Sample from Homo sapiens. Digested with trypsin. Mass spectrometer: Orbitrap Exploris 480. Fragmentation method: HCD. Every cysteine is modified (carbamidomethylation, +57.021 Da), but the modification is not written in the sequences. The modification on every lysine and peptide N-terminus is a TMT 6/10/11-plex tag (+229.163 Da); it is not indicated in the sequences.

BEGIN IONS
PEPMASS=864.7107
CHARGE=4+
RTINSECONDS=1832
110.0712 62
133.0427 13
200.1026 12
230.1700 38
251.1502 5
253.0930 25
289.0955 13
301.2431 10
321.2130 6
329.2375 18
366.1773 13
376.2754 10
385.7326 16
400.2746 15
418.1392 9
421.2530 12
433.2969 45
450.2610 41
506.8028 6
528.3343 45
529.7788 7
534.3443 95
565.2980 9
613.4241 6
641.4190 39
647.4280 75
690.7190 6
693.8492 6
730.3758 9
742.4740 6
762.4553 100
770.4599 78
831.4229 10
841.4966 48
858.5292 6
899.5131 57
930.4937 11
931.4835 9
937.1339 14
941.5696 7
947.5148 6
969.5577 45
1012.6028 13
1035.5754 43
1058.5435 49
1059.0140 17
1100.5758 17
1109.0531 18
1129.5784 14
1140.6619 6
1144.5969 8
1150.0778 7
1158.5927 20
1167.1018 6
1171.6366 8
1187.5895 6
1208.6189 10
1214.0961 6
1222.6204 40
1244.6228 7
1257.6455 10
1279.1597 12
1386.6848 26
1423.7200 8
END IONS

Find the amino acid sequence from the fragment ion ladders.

With m/z 864.7107 and charge 4+, the precursor has a neutral mass of 3454.814 Da.

The y ions, taken from the C-terminus, build up from water plus a proton (19.018):
y1 376.2754: +357.2576 = K(+229.16)
y2 433.2969: +57.0215 = G
y3 534.3443: +101.0474 = T
y4 647.4280: +113.0837 = L/I
y5 762.4553: +115.0273 = D
y6 899.5131: +137.0578 = H
y7 1012.6028: +113.0897 = L/I
y8 1140.6619: +128.0591 = Q
Interval from the last y ion to the full peptide (MH+): 2315.16 = unidentified residues

Reading the b ions from the N-terminus, with a proton (1.007) as the start:
b1 329.2375: +328.2302 = V with the terminal +229.16
b2 400.2746: +71.0371 = A
b3 528.3343: +128.0597 = Q
b4 641.4190: +113.0847 = L/I
b5 770.4599: +129.0409 = E
b6 841.4966: +71.0367 = A
b7 969.5577: +128.0611 = Q
b8 1129.5784: +160.0207 = C(+57.02)
b9 1257.6455: +128.0671 = Q
b10 1386.6848: +129.0393 = E

b 1386.6848 plus y 1140.6619 differs from the neutral mass plus two protons by 929.48 = unidentified residues

From these steps alone: VAQLEAQCQE<gap 929.48>QLHDLTGK. Each L may be isoleucine.

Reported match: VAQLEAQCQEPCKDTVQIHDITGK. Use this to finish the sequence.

929.48 = PC[Carbamidomethyl]K[TMT6plex]DTV (calculated 929.484)
Peptide mass: 3454.816 Da (calculated).

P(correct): 99%
Annotation:
110.0712: Imm-H
133.0427: Imm-C(cam)
200.1026: internal AQ
230.1700: whole tag
251.1502: internal IH
253.0930: internal HD
289.0955: internal QC
301.2431: a1
329.2375: b1
366.1773: internal IHD
376.2754: y1
400.2746: b2
418.1392: internal CQE
433.2969: y2
450.2610: y6++
506.8028: y7++
528.3343: b3
534.3443: y3
613.4241: a4
641.4190: b4
647.4280: y4
690.7190: y14+++
730.3758: internal PCKD
762.4553: y5
770.4599: b5
831.4229: internal PCKDT
841.4966: b6
899.5131: y6
930.4937: internal PCKDTV
937.1339: b20+++
969.5577: b7
1012.6028: y7
1035.5754: y14++
1109.0531: b15++
1129.5784: b8
1140.6619: y8
1150.0778: b16-NH3++
1158.5927: b16++
1214.0961: b17-NH3++
1222.6204: b17++
1257.6455: b9
1279.1597: b18++
1386.6848: b10